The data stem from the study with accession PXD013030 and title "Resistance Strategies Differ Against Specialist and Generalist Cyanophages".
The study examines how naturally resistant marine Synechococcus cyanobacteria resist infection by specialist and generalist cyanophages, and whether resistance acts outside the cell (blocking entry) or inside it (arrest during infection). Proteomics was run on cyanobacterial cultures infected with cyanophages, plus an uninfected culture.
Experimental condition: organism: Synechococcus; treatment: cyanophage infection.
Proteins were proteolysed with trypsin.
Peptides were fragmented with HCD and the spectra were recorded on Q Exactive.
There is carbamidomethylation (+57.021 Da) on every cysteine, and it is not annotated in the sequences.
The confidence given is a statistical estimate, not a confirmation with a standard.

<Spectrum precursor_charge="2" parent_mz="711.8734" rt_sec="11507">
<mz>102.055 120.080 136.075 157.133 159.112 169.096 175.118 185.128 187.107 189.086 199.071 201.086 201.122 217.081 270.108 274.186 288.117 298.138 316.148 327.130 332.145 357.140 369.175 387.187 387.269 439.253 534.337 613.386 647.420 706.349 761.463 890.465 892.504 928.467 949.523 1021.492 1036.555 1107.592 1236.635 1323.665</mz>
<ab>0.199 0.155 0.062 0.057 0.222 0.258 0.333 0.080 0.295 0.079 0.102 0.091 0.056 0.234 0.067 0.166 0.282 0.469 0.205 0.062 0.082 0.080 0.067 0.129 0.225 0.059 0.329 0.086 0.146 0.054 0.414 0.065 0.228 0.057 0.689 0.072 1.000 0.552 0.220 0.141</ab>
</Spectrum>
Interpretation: VSEASGMNLFIVR, probability 0.99
Calculated mass: 1421.7337 Da; Precursor mass error: -1.0 ppm; Bond coverage: 12 of 12; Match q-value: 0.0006; Neutral mass: 1421.732 Da
Peak identities: immonium E = 102.06, immonium F = 120.08, a2 = 159.11, b2-H2O = 169.10, y1 = 175.12, b2 = 187.11, int SE-CO = 189.09, int SE-H2O = 199.07, int EA = 201.09, int SE = 217.08, int SEA-H2O = 270.11, y2 = 274.19, int SEA = 288.12, b3-H2O = 298.14, b3 = 316.15, b4-H2O = 369.18, b4 = 387.19, y3 = 387.27, y4 = 534.34, y5 = 647.42, y6 = 761.46, y7 = 892.50, y8 = 949.52, y9 = 1036.56, y10 = 1107.59, y11 = 1236.64, y12 = 1323.67